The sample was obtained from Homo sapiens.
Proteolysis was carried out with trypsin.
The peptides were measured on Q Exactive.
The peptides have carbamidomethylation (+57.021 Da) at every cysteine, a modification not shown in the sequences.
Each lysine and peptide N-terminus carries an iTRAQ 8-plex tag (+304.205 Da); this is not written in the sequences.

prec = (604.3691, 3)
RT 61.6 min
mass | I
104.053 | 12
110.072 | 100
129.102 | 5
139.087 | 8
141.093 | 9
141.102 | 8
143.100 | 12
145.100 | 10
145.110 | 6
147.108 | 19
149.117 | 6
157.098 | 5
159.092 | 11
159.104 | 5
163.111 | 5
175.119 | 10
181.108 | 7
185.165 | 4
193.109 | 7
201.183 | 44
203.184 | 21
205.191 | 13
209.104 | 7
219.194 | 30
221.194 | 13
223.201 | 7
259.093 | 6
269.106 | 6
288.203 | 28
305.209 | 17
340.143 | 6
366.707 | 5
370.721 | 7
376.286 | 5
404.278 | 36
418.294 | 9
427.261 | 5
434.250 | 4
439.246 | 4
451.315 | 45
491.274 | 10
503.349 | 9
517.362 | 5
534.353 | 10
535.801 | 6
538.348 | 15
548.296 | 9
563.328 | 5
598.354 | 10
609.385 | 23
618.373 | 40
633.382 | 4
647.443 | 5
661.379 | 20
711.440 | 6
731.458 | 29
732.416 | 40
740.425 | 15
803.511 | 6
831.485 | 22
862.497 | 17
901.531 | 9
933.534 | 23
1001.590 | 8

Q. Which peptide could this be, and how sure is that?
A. ADGLAVIGVLM[Oxidation]K [0.99]

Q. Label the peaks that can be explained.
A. 104.053 (M immonium), 451.315 (y(1)+), 491.274 (b(2)+), 534.353 (y(2)-CH4SO+), 548.296 (b(3)+), 598.354 (y(2)+), 633.382 (a(4)+), 661.379 (b(4)+), 711.440 (y(3)+), 732.416 (b(5)+), 831.485 (b(6)+), 1001.590 (b(8)+)
Looks chimeric with: VVDLMAHMASK/3 at m/z 604.01, with 503.349 (b(2)+), 538.348 (y(2)+), 609.385 (y(3)+), 618.373 (b(3)+), 731.458 (b(4)+), 740.425 (y(4)+), 862.497 (b(5)+), 933.534 (b(6)+)